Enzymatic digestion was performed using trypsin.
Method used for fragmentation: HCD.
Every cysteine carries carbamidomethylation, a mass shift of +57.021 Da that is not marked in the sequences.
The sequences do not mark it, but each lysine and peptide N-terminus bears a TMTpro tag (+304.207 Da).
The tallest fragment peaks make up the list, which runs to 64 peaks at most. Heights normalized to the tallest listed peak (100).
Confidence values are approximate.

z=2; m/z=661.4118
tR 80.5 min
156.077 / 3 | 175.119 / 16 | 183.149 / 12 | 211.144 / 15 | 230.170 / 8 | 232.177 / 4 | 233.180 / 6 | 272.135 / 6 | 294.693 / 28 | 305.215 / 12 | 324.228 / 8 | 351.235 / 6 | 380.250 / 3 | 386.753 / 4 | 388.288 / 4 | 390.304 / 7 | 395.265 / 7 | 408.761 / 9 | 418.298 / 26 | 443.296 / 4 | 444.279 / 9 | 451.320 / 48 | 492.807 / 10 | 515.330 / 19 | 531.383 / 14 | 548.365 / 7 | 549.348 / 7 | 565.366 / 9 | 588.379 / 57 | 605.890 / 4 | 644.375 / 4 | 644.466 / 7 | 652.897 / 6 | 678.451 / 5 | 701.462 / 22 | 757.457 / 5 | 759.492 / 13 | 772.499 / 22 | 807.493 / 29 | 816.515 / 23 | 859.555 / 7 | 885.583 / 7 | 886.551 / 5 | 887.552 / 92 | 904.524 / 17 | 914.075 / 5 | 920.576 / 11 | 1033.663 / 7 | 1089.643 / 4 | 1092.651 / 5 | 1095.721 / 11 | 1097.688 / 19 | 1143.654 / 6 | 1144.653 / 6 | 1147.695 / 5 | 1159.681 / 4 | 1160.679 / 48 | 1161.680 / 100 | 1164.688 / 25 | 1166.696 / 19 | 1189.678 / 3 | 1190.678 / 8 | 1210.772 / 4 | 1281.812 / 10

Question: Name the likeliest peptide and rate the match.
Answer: LFIEILNR
ID confidence: 99%

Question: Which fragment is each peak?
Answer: 807.49 (b(4)+), 418.30 (b(1)+), 515.33 (y(4)+), 904.52 (y(7)+), 175.12 (y(1)+), 305.22 (tag ion), 920.58 (b(5)+), 565.37 (b(2)+), 390.30 (a(1)+), 1033.66 (b(6)+), 652.90 (prec-NH3++), 272.14 (y(2)-NH3+), 678.45 (b(3)+), 1147.70 (b(7)+), 757.46 (y(6)+), 644.38 (y(5)+)

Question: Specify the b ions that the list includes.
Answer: b1, b2, b3, b4, b5, b6 and b7.

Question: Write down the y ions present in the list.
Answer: y1, y4, y5, y6 and y7.

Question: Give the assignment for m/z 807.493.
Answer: At m/z 807.493 the ion is b(4)+, which denotes the first 4 residues (LFIE), charge 1+.

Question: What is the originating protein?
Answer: Vacuolar protein sorting-associated protein 35 (Vps35, Q9EQH3), residues 719 to 726.